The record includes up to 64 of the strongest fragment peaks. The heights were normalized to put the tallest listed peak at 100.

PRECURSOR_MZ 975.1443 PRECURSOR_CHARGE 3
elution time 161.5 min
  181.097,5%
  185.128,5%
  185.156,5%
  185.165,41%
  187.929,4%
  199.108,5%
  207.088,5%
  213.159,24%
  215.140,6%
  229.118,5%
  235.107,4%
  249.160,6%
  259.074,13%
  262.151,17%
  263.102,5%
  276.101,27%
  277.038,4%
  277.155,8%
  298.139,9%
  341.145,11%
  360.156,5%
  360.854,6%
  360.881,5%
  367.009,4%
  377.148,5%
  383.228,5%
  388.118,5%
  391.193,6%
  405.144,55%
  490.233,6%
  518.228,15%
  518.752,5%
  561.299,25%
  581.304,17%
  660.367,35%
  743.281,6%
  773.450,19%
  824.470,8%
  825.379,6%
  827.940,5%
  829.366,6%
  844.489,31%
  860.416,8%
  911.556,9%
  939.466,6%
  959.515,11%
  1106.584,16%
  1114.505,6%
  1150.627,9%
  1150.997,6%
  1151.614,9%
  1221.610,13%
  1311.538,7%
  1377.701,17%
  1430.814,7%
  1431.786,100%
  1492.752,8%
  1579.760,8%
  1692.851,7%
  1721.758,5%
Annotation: 262.15 -> y2 +SR; 391.19 -> y3 +E; 561.30 -> y5 +GI; 660.37 -> y6 +V; 773.45 -> y7 +I; 844.49 -> y8 +A; 959.52 -> y9 +D; 1106.58 -> y10 +F; 1221.61 -> y11 +D; 1377.70 -> y13 +GV; 1579.76 -> y15 +SN(+0.98); 1692.85 -> y16 +L; 213.16 -> b2 +LV; 185.17 -> a2; 377.15 -> M(+15.99)TQ internal
Sequence: LVIDNM(+15.99)TQHYLSN(+0.98)GVDFDAIVGIESR
Estimated probability: 0.95
Competing matches: nothing close
Elemental formula: C127H199N33O44S
Calculated mass: 2922.4069 Da
Precursor mass error: +1.4 ppm
Source protein: Adenine phosphoribosyltransferase (apt, Q8KFM9)
Protein's organism: Chlorobaculum tepidum
Stretches of unproven order: L1-V2, I3-Y10, S12-N13, G14-V15, G22-I23, S25-R26

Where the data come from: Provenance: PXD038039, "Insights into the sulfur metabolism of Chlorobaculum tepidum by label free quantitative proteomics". The origin of the sample is Chlorobaculum tepidum TLS. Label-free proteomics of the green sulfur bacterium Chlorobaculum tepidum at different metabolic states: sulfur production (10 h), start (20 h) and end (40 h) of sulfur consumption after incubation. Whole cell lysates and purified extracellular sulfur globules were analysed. The sample: material: whole cell lysate; time: 20 hours post incubation. Enzymatic digestion was performed using trypsin. Peptides were fragmented with HCD.